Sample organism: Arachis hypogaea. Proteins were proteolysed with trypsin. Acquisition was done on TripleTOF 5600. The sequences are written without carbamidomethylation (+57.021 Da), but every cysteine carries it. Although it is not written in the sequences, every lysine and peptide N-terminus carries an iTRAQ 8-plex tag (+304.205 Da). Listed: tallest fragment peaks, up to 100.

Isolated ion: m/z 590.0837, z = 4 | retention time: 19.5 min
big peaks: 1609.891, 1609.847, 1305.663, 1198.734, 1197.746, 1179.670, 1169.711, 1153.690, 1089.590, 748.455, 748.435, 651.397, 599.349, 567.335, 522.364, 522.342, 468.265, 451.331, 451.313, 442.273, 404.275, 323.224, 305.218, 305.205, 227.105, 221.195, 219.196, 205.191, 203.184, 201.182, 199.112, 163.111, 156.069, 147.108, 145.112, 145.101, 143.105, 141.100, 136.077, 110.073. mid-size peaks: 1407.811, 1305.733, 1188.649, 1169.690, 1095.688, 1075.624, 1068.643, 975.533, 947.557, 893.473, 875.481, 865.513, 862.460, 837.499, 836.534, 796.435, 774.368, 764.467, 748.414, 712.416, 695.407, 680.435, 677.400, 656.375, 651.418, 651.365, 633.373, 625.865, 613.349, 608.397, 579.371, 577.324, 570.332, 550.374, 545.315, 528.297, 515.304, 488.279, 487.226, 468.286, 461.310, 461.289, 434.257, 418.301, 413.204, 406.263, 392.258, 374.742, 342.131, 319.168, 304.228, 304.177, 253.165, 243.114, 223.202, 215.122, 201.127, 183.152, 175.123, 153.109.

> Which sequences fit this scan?
YVIRPYTPISDPEAK
Probability: 0.99

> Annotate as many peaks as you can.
[(136.08, "imm(Y)"), (253.17, "y2-NH3 2+"), (342.13, "internal DPE"), (413.20, "internal PISD"), (451.31, "y1"), (522.36, "y2"), (567.34, "b2"), (599.35, "b7 2+"), (651.40, "y3"), (680.44, "b3"), (695.41, "b9-H2O 2+"), (748.46, "y4"), (796.44, "b11-H2O 2+"), (836.53, "b4"), (1179.67, "b7-H2O"), (1407.81, "b9"), (1609.89, "b11")]

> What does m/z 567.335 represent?
Identity of m/z 567.335: b2 - the first 2 residues (YV), charge 1+.